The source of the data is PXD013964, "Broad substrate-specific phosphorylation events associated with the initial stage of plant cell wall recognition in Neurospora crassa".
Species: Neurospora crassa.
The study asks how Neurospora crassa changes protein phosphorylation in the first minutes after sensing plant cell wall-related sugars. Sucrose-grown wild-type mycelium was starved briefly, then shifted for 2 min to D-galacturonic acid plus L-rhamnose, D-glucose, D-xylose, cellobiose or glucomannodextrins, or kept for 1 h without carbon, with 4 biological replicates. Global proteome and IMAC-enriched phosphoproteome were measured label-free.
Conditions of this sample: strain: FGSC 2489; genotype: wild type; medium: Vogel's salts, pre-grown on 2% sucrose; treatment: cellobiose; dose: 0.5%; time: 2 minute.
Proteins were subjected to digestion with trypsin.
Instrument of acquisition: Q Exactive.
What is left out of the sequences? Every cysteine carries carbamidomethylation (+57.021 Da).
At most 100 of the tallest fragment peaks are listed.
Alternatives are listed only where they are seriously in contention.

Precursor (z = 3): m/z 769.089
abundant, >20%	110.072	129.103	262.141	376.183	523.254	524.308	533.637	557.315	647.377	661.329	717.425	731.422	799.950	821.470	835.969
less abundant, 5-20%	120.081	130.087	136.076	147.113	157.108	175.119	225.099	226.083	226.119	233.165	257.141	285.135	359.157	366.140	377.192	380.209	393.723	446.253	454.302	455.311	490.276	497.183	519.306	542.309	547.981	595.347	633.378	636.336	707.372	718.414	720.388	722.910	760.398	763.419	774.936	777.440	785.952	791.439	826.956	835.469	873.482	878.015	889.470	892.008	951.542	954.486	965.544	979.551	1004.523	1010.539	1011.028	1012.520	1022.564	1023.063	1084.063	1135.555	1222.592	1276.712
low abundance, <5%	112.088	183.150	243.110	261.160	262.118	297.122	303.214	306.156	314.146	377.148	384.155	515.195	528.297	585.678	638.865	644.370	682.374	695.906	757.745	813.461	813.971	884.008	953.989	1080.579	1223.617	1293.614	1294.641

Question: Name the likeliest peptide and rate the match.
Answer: RFAAPSRPLSPLPAHALFNDK
Assignment confidence: 99%

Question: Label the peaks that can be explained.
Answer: Imm-H = 110.072 | Imm-R-NH3 = 112.088 | Imm-F = 120.081 | y1-H2O = 129.103 | y1-NH3 = 130.087 | y1 = 147.113 | int(LF-CO) = 233.165 | int(LF) = 261.160 | int(FN) = 262.118 | y2 = 262.141 | int(PAH) = 306.156 | y3-NH3 = 359.157 | y3 = 376.183 | int(FND) = 377.148 | int(PAHA) = 377.192 | b7 2+ = 393.723 | b4 = 446.253 | b9-NH3 2+ = 490.276 | y4 = 523.254 | b10 2+ = 542.309 | y5 = 636.336 | b12-NH3 2+ = 638.865 | b12 2+ = 647.377 | b13 2+ = 695.906 | y6 = 707.372 | b14-NH3 2+ = 722.910 | b14 2+ = 731.422 | prec-NH3 3+ = 763.419 | b15-NH3 2+ = 791.439 | b15 2+ = 799.950 | b16-NH3 2+ = 826.956 | b16 2+ = 835.469 | b16 2+ isotope = 835.969 | y16-NH3 2+ = 873.482 | b17 2+ = 892.008 | b18 2+ = 965.544 | b9-NH3 = 979.551 | y9 = 1012.520 | b19 2+ = 1022.564 | b19 2+ isotope = 1023.063 | b12-NH3 = 1276.712

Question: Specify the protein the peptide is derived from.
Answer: Probable ATP-citrate synthase subunit 1 (B14D6.310, Q8X097), residues 32 to 52.